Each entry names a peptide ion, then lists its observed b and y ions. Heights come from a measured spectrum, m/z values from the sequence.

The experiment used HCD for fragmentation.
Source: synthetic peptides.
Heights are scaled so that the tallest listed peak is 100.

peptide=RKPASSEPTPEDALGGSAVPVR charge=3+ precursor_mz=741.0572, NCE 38
```
1465.765=2 = y15
1368.712=2 = y14
1366.660=3 = b13
1295.623=7 = b12
1267.664=19 = y13
1180.596=2 = b11
1170.611=7 = y12
1041.569=13 = y11
954.500=20 = b9
855.505=27 = y9
853.453=2 = b8
756.400=37 = b7
742.421=100 = y8
740.376=2 = b14^2
685.399=23 = y7
683.833=4 = b13^2
648.315=8 = b12^2
634.336=2 = y13^2
628.378=9 = y6
627.357=4 = b6
590.801=2 = b11^2
541.346=9 = y5
540.325=2 = b5
477.754=5 = b9^2
470.309=6 = y4
453.293=4 = b4
427.230=9 = b8^2
378.704=5 = b7^2
371.240=29 = y3
285.203=5 = b2
186.124=2 = y3^2
175.119=17 = y1
```

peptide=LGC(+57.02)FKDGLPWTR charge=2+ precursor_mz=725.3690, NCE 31
```
1336.647=4 = y11
1279.625=4 = y10
1275.619=2 = b11
1174.571=1 = b10
1119.595=33 = y9
988.492=2 = b9
972.526=52 = y8
891.439=22 = b8
844.431=100 = y7
778.355=9 = b7
729.404=87 = y6
721.334=23 = b6
672.383=8 = y5
668.827=54 = y11^2
640.316=38 = y10^2
606.307=5 = b5
560.301=31 = y9^2
559.299=99 = y4
486.767=11 = y8^2
478.212=6 = b4
462.246=6 = y3
331.143=63 = b3
276.167=22 = y2
175.119=21 = y1
171.113=5 = b2
```

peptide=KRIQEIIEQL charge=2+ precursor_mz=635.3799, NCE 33
```
1141.658=2 = y9
1138.658=11 = b9
1010.599=97 = b8
881.557=82 = b7
768.473=100 = b6
655.389=60 = b5
569.833=13 = b9^2
526.346=11 = b4
505.803=19 = b8^2
502.287=2 = y4
441.282=16 = b7^2
398.287=3 = b3
389.203=5 = y3
384.740=42 = b6^2
328.198=10 = b5^2
285.203=6 = b2
260.160=25 = y2
132.102=14 = y1
```

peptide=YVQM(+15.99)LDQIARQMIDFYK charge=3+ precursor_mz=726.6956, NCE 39
```
1527.762=8 = y12
1284.677=10 = y10
1171.593=12 = y9
1078.524=8 = b9
820.927=13 = y13^2
764.385=18 = y12^2
706.871=13 = y11^2
685.356=11 = y5
642.842=5 = y10^2
586.300=9 = y9^2
572.271=27 = y4
550.781=7 = y8^2
457.245=55 = y3
391.198=17 = b3
310.176=76 = y2
263.139=28 = b2
147.113=100 = y1
```

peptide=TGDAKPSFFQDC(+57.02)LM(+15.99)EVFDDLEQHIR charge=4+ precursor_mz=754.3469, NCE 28
```
1400.680=6 = y11
1354.573=5 = b12
1271.638=10 = y10
1194.543=12 = b11
1172.569=36 = y9
1105.996=5 = y17^2
1079.516=14 = b10
1032.462=27 = y16^2
1025.501=23 = y8
995.440=3 = b17^2
971.778=11 = y24^3
968.432=85 = y15^2
952.770=11 = y23^3
951.457=56 = b9
947.423=6 = b24^3
914.428=7 = y22^3
910.919=39 = y14^2
910.474=15 = y7
890.749=6 = y21^3
872.371=4 = b15^2
848.051=11 = y20^3
830.904=56 = y13^2
807.850=4 = b14^2
804.389=99 = b8
795.447=14 = y6
774.362=100 = y12^2
737.666=14 = y17^3
734.332=13 = b13^2
700.844=48 = y11^2
688.644=20 = y16^3
682.363=21 = y5
677.790=13 = b12^2
657.320=14 = b7
645.957=10 = y15^3
636.323=32 = y10^2
607.615=21 = y14^3
597.775=30 = b11^2
586.788=41 = y9^2
553.320=23 = y4
540.261=30 = b10^2
516.577=10 = y12^3
513.254=8 = y8^2
476.232=19 = b9^2
473.235=27 = b5
455.741=12 = y7^2
425.262=24 = y3
402.698=12 = b8^2
398.227=13 = y6^2
345.140=32 = b4
304.163=2 = y7^3
288.203=17 = y2
277.164=2 = y4^2
274.103=39 = b3
213.135=2 = y3^2
175.119=24 = y1
159.076=46 = b2
```

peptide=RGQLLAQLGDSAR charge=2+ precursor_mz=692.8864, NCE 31
```
1228.664=13 = y12
1210.654=9 = b12
1171.643=2 = y11
1139.617=5 = b11
1052.585=68 = b10
1043.584=3 = y10
937.558=5 = b9
930.500=4 = y9
880.536=7 = b8
817.416=8 = y8
767.452=13 = b7
746.379=3 = y7
639.394=6 = b6
618.321=3 = y6
570.312=2 = b11^2
568.357=8 = b5
505.237=3 = y5
455.272=4 = b4
448.215=2 = y4
440.772=2 = b8^2
384.230=2 = b7^2
342.188=2 = b3
333.188=100 = y3
320.200=1 = b6^2
246.156=4 = y2
214.130=1 = b2
175.119=29 = y1
```

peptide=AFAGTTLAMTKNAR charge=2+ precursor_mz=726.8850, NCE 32
```
1234.657=30 = y12
1163.620=41 = y11
1106.599=18 = y10
1005.551=47 = y9
904.503=49 = y8
791.419=100 = y7
720.382=56 = y6
691.366=11 = y13^2
662.351=3 = b7
617.832=43 = y12^2
589.342=30 = y5
582.314=25 = y11^2
553.803=13 = y10^2
549.267=3 = b6
503.279=15 = y9^2
488.294=13 = y4
452.755=7 = y8^2
448.219=7 = b5
396.213=5 = y7^2
360.199=12 = y3
347.171=7 = b4
290.150=16 = b3
246.156=4 = y2
219.113=66 = b2
175.119=20 = y1
```

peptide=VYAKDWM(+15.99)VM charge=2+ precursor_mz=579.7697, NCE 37
```
910.413=13 = b7
896.400=28 = y7
763.377=20 = b6
577.298=18 = b5
263.139=50 = b2
249.127=33 = y2
150.058=100 = y1
```

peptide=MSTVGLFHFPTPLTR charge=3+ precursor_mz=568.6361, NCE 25
```
1285.705=1 = y11
1115.600=2 = y9
1020.497=1 = b9
968.531=5 = y8
873.429=1 = b8
831.472=12 = y7
786.930=100 = y14^2
743.414=75 = y13^2
692.890=39 = y12^2
684.404=36 = y6
643.356=87 = y11^2
614.846=5 = y10^2
587.351=1 = y5
558.303=9 = y9^2
510.752=2 = b9^2
486.303=7 = y4
484.769=9 = y8^2
476.217=1 = b5
437.218=2 = b8^2
419.196=2 = b4
416.240=2 = y7^2
389.251=1 = y3
342.706=3 = y6^2
320.127=4 = b3
276.167=1 = y2
243.655=2 = y4^2
219.080=15 = b2
175.119=1 = y1
```

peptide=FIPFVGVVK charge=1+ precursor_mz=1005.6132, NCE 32
```
859.508=17 = b8
858.545=1 = y8
760.439=27 = b7
745.461=100 = y7
661.371=8 = b6
604.349=8 = b5
505.281=3 = b4
501.340=12 = y5
402.271=22 = y4
358.213=2 = b3
345.250=3 = y3
261.160=2 = b2
246.181=1 = y2
147.113=1 = y1
```

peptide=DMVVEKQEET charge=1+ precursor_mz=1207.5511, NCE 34
```
1092.524=1 = y9
1088.493=4 = b9
961.484=1 = y8
959.450=9 = b8
862.415=4 = y7
830.408=21 = b7
763.347=9 = y6
702.349=2 = b6
634.304=25 = y5
574.254=12 = b5
506.209=3 = y4
445.212=31 = b4
378.151=1 = y3
346.143=100 = b3
249.108=1 = y2
247.075=57 = b2
120.066=1 = y1
```

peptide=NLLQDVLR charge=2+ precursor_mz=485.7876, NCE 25
```
856.525=1 = y7
796.456=1 = b7
743.441=100 = y6
683.372=1 = b6
630.357=69 = y5
584.304=1 = b5
502.298=21 = y4
428.766=5 = y7^2
387.271=7 = y3
372.224=11 = y6^2
341.218=28 = b3
315.682=2 = y5^2
288.203=4 = y2
228.134=56 = b2
175.119=5 = y1
```

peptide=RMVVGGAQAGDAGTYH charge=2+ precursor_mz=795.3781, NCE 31
```
1434.679=27 = b15
1271.616=19 = b14
1170.568=9 = b13
1113.547=6 = b12
1104.470=3 = y12
1042.510=38 = b11
927.483=3 = b10
870.461=8 = b9
799.424=9 = b8
720.295=5 = y7
671.366=4 = b7
636.312=4 = b14^2
600.329=4 = b6
557.277=4 = b12^2
548.246=26 = y5
521.759=5 = b11^2
486.286=5 = b4
477.209=9 = y4
435.734=4 = b9^2
420.188=6 = y3
387.217=5 = b3
319.140=31 = y2
156.077=100 = y1
```